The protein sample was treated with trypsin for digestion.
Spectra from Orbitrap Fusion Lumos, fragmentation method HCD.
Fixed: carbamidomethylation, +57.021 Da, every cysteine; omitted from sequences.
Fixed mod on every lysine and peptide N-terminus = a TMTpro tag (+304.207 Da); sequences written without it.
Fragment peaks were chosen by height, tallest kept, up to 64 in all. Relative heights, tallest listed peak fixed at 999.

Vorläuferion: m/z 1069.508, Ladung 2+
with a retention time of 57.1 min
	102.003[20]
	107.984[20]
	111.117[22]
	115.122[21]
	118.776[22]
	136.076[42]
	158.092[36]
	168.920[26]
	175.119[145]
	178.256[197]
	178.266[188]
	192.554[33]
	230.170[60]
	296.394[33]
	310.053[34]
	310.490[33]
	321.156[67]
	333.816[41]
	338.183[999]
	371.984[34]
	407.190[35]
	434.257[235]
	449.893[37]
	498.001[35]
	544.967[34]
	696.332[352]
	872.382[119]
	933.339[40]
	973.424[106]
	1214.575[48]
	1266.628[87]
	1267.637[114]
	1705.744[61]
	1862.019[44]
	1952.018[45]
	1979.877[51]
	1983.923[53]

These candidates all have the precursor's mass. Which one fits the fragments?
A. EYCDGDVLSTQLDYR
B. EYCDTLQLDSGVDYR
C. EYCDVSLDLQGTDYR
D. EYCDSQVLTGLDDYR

Best fit: B

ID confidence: 99%
Fragment annotation: y2 (338.183); y6 (696.332); b1 (434.257); y1 (175.119); b4 (872.382); y11 13C (1267.637); b5 (973.424); y11 (1266.628); y2-NH3 (321.156); b7 (1214.575); immonium Y (136.076); y1-NH3 (158.092)